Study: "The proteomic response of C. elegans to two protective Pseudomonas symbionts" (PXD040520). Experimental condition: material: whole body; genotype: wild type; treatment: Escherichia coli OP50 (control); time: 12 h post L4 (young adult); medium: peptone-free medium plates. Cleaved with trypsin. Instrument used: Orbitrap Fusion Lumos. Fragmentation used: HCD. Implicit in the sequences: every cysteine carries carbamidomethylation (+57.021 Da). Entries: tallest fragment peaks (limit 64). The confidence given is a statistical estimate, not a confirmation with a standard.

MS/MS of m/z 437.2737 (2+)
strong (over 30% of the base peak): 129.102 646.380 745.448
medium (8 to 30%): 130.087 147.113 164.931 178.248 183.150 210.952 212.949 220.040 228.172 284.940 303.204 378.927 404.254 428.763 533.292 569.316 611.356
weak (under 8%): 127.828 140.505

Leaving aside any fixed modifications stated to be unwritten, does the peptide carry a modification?
No.

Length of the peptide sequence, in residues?
Length: 8 residues.

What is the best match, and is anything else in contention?
KVIETGVK
Chance of being right: 99%
Runners-up: none in contention

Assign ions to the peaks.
{"y1-18": 129.102, "y1-17": 130.087, "y1": 147.113, "b2": 228.172, "y3": 303.204, "y4": 404.254, "precursor-17(2+)": 428.763, "y5": 533.292, "y6": 646.380, "y7": 745.448}

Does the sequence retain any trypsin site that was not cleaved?
The sequence shows 1: after K1.